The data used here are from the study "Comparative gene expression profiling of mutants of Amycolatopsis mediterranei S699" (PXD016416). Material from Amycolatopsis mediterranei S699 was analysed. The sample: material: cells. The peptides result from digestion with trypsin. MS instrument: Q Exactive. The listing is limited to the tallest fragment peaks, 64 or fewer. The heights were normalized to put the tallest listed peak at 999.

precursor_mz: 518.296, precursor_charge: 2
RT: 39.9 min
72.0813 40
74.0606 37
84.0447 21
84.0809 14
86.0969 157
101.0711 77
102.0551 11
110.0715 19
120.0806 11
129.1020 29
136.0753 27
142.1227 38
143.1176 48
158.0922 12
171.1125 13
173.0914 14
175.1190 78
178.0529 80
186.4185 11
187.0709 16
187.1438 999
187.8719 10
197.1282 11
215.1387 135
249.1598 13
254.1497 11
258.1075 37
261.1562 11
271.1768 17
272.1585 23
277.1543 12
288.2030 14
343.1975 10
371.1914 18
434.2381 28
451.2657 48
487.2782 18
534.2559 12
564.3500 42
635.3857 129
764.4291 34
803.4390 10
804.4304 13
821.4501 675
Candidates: {"TIGEAIYLR": 0.99}
Formula: C47H78N12O14 | Calculated mass: 1034.5760 Da | Intensity explained: 87% | Cleavages seen: 7 of 8 | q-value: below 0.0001 | Protein match: NADH dehydrogenase (RAM_42040, A0A9R0UDH5) | Location: 138-146 | Observed mass: 1034.577 Da
Annotation:
  74.0606 a1+
  84.0447 immonium E-H2O
  86.0969 immonium L/I
  102.0551 immonium E
  136.0753 immonium Y
  143.1176 int IG-CO
  158.0922 y1-NH3+
  171.1125 int IG
  175.1190 y1+
  187.0709 int GE
  187.1438 a2+
  197.1282 b2-H2O+
  215.1387 b2+
  249.1598 int IY-CO
  254.1497 b3-H2O+
  258.1075 int GEA
  271.1768 y2-NH3+
  272.1585 b3+
  277.1543 int IY
  288.2030 y2+
  371.1914 int IGEA
  434.2381 y3-NH3+
  451.2657 y3+
  564.3500 y4+
  635.3857 y5+
  764.4291 y6+
  803.4390 y7-H2O+
  804.4304 y7-NH3+
  821.4501 y7+